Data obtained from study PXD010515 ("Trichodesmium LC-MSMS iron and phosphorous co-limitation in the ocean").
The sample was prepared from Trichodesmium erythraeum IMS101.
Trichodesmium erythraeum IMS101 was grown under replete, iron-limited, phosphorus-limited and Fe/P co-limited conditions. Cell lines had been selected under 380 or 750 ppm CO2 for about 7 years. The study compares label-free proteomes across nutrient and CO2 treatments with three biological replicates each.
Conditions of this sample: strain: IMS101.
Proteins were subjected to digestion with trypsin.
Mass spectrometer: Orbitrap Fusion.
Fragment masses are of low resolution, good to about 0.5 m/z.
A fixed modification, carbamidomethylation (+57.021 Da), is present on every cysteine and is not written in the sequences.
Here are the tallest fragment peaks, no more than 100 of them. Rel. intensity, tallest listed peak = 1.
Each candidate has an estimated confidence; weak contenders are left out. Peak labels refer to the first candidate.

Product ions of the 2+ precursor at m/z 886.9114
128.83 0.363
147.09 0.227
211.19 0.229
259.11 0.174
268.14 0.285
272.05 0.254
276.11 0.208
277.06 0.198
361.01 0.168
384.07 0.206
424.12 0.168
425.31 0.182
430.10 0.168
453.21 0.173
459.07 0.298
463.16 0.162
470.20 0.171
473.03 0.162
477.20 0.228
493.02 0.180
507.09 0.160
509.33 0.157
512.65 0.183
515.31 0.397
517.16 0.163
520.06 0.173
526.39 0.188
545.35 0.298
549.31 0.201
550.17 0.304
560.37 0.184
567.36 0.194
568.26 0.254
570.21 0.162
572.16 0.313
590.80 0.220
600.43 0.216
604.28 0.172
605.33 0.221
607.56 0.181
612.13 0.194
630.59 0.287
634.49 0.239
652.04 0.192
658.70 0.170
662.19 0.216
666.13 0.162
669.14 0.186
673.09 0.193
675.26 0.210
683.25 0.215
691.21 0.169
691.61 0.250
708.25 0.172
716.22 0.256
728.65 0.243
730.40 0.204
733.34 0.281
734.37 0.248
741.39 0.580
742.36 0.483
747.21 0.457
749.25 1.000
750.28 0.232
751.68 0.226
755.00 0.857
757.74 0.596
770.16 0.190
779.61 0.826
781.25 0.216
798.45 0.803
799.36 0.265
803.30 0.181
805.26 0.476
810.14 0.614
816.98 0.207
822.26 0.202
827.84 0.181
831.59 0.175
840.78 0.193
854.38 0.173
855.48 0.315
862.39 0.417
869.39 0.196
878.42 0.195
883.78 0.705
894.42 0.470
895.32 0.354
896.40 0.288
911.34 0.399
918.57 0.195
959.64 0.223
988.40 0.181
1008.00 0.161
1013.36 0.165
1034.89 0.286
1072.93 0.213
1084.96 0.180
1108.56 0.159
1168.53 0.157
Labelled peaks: [(708.25, "y5"), (805.26, "y6 +P"), (918.57, "y7 +L"), (749.25, "y12 2+"), (424.12, "b3 +EFF"), (855.48, "b7"), (259.11, "b2-H2O"), (570.21, "a5")]
Best match: EFFSSEKLPEM(+15.99)QER - highly likely, 90%
Mods: oxidation on M11 | Precursor error: -0.3 ppm | Share of listed intensity explained: 10% | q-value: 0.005 | Residues whose order the peaks leave open: E1-F2, S4-K7, E10-R14